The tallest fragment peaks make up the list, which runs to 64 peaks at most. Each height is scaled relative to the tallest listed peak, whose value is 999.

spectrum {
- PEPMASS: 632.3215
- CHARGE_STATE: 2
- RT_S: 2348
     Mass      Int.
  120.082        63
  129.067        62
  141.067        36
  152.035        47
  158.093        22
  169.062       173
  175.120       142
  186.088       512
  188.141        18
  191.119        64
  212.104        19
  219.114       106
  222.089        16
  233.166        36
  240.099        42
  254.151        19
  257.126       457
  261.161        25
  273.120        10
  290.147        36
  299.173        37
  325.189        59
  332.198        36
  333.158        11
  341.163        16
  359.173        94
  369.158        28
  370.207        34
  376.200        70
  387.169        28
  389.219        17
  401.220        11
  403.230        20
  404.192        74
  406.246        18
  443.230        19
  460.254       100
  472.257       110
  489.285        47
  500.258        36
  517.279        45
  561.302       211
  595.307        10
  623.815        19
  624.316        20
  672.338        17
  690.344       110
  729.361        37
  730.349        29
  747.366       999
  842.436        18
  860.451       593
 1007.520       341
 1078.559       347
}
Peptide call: GQAFLGETGLDR (firm)
PTMs: none | Share of listed intensity explained: 87% | Bonds covered: 10 of 11 | Source protein: Prickle-like protein 4 (PRICKLE4, Q2TBC4) | Location: 218-229 | Organism: Homo sapiens | Neutral mass: 1262.628 Da
Interpreted peaks: {"y1": 175.120, "y2": 290.147, "y3": 403.230, "y4": 460.254, "y5": 561.302, "y6": 690.344, "y7": 747.366, "y8": 860.451, "y9": 1007.520, "y10": 1078.559, "b2": 186.088, "b3": 257.126, "b4": 404.192, "b5": 517.279, "y2-NH3": 273.120, "y4-NH3": 443.230, "y6-H2O": 672.338, "y7-H2O": 729.361, "y8-H2O": 842.436, "b2-NH3": 169.062, "b3-NH3": 240.099, "b4-NH3": 387.169, "a2": 158.093, "a4": 376.200, "a5": 489.285, "precursor-NH3(2+)": 623.815, "int AF-CO": 191.119, "int AF": 219.114, "int FL-CO": 233.166, "int FL": 261.161, "int AFL": 332.198, "int AFLG": 389.219, "imm F": 120.082, "precursor-NH3(2+) 13C": 624.316}

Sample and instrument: Material from Homo sapiens was analysed. The spectra were recorded with HCD fragmentation.